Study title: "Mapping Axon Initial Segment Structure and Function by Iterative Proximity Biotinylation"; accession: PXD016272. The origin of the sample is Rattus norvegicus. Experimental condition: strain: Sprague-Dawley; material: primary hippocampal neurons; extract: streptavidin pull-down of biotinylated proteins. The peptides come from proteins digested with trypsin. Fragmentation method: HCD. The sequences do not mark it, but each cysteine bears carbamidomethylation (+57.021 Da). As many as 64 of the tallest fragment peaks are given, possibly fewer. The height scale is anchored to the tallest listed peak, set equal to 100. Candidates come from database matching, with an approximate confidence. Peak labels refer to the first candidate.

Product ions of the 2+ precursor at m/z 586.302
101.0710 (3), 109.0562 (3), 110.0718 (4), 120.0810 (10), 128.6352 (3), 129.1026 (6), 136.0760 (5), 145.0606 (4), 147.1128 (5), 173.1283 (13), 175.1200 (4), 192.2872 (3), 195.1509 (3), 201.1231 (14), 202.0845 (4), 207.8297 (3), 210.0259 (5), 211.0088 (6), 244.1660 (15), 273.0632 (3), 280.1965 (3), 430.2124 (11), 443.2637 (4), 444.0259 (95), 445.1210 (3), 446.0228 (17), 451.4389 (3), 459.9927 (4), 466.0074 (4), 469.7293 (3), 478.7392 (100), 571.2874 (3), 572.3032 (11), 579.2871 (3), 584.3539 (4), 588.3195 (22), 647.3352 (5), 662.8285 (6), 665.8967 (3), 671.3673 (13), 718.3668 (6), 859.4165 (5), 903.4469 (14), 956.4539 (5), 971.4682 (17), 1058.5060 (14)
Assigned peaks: y1 147.1128 | y2 244.1660 | y5 443.2637 | y6 572.3032 | y7 671.3673 | y10 971.4682 | y11 1058.5060 | b2 201.1231 | y1-H2O 129.1026 | a2 173.1283 | imm. Q 101.0710
Match: LSGDQVEAGAPK (0.99)
Chemical formula: C49H82N14O19 | Calculated mass: 1170.5881 Da | Intensity explained: 23% | Cleavages seen: 7 of 11 | Order not fixed by the main ion series: G3-Q5, A8-A10